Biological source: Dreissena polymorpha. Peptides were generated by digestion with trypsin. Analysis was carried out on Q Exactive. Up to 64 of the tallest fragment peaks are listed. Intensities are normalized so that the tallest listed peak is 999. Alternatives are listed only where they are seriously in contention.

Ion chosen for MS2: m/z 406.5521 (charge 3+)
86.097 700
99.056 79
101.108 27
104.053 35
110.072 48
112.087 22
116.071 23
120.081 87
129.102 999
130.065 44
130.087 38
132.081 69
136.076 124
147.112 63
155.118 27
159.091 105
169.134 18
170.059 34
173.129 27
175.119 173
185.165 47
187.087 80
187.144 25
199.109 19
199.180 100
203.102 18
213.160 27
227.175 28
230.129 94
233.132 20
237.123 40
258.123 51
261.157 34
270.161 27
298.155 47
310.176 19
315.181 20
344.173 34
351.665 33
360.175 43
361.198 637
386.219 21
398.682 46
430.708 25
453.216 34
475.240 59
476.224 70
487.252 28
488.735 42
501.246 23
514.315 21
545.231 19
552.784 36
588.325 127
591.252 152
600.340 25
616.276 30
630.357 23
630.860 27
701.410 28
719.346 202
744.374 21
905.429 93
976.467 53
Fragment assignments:
175.119 → y1
361.198 → y2
476.224 → y3
591.252 → y4
719.346 → y5
360.175 → y5^2+
905.429 → y6
453.216 → y6^2+
976.467 → y7
488.735 → y7^2+
552.784 → y8^2+
344.173 → y2-NH3
351.665 → y5-NH3^2+
230.129 → AW-CO internal
258.123 → AW internal
315.181 → WK internal
386.219 → KAW internal
501.246 → AWKD internal
514.315 → KAWK internal
545.231 → WKDD internal
86.097 → imm. L/I
101.108 → imm. K
112.087 → imm. R-NH3
159.091 → imm. W
Ranking:
* IKAWKDDWR	99%
Modifications: none
Formula: C57H84N16O14
Precursor error: -0.7 ppm
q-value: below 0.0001